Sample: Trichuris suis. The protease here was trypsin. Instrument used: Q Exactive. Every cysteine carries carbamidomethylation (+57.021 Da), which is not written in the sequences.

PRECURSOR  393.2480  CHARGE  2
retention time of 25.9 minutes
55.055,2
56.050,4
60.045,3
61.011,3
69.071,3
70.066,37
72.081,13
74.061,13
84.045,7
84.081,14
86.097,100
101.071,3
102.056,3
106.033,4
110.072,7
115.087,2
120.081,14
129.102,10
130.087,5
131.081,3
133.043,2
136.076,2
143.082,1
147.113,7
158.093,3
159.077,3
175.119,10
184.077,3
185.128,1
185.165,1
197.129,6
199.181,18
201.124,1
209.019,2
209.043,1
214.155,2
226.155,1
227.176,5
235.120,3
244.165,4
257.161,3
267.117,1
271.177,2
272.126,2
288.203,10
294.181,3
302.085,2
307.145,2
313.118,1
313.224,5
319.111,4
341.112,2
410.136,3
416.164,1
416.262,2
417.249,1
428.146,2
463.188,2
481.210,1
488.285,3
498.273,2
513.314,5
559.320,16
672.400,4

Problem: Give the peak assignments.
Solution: y1 = 175.119; y2 = 288.203; y3 = 417.249; y4 = 488.285; y5 = 559.320; y6 = 672.400; b2 = 227.176; y1-NH3 = 158.093; y2-NH3 = 271.177; a2 = 199.181; int. AA-CO = 115.087; int. AA = 143.082; int. LA = 185.128; int. AAE = 272.126; imm(E-H2O) = 84.045; imm(L/I) = 86.097; imm(E) = 102.056

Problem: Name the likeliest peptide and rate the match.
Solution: ILAAELR (0.99)